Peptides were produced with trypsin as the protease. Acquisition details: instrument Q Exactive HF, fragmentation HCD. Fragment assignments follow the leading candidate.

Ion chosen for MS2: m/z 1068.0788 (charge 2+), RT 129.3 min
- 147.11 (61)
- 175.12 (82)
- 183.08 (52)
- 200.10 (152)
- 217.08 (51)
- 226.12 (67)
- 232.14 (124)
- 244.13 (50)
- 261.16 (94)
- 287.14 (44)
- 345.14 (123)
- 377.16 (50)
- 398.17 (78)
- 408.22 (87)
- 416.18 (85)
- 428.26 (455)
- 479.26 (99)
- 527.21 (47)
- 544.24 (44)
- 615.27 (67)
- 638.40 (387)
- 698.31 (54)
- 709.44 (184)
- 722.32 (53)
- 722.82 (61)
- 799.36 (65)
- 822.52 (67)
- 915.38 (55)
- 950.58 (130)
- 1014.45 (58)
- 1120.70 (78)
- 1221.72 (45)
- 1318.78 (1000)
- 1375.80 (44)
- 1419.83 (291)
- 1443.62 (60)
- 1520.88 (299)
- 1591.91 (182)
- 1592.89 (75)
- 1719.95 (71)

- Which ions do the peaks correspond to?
  y13 (1318.78), y4 (428.26), y6 (638.40), y15 (1520.88), y14 (1419.83), y7 (709.44), y16 (1591.91), b2 (200.10), y9 (950.58), y2 (232.14), int. QSE (345.14), b4 (416.18), y1 (175.12), y11 (1120.70), b4-18 (398.17), y17 (1719.95), b6 (615.27), y8 (822.52), b8-18 (799.36), b7-18 (698.31), b2-17 (183.08), int. SE (217.08), b5-17 (527.21), y12 (1221.72), b3 (287.14), b5 (544.24)

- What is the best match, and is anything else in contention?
  AQSEQATTPTGIQLAPIPVGR [99%]